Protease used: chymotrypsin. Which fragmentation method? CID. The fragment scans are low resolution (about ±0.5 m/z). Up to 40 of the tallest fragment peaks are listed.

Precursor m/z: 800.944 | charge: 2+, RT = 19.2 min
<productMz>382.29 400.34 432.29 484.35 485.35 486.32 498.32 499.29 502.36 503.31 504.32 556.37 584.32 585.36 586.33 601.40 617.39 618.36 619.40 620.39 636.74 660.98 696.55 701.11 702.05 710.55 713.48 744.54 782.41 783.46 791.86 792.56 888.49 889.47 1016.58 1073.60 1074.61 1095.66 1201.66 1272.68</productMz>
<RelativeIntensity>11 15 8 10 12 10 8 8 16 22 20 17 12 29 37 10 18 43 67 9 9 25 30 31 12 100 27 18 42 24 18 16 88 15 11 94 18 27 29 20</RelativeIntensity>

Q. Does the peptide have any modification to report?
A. No modifications to list.

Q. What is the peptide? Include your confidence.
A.
* ISKAKGQPREPQVY (prob. 99%)

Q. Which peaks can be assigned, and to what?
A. y7 = 888.49; y8 = 1016.58; y9 = 1073.60; y10 = 1201.66; y10^2 = 601.40; y11 = 1272.68; y12^2 = 701.11; y13^2 = 744.54; b4 = 400.34; b6 = 585.36; b7 = 713.48; b10 = 1095.66; b12^2 = 660.98; b13^2 = 710.55; y5-H2O = 617.39; b4-H2O = 382.29; precursor-H2O^2 = 791.86; y7+i = 889.47; y9+i = 1074.61

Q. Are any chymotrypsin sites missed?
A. Zero missed sites.

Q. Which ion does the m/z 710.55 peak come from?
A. That's b13^2 at m/z 710.55, in other words the first 13 residues (ISKAKGQPREPQV), charge 2+.